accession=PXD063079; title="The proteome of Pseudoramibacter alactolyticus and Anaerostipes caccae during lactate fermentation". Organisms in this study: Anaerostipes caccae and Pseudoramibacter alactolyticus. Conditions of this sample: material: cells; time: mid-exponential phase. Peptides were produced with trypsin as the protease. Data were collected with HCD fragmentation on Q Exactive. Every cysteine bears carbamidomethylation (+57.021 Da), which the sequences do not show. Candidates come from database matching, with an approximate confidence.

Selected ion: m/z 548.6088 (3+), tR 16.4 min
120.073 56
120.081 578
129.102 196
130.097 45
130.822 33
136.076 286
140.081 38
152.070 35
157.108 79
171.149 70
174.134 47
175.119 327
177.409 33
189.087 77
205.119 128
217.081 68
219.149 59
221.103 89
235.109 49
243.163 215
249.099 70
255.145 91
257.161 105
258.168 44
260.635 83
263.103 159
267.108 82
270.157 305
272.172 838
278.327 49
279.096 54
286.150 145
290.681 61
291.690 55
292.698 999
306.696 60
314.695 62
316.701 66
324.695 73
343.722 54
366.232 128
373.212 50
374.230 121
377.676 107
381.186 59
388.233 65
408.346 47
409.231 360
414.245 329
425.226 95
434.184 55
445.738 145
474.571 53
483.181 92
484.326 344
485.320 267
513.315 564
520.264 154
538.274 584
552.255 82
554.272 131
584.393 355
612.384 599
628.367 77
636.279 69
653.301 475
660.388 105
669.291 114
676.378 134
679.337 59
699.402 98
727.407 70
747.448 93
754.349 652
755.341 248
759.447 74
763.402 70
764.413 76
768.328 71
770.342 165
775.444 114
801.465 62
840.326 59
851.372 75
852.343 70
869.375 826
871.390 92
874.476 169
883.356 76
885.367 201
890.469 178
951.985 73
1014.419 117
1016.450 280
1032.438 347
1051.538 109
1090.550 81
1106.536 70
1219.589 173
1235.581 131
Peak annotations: no assignments
Match: unassigned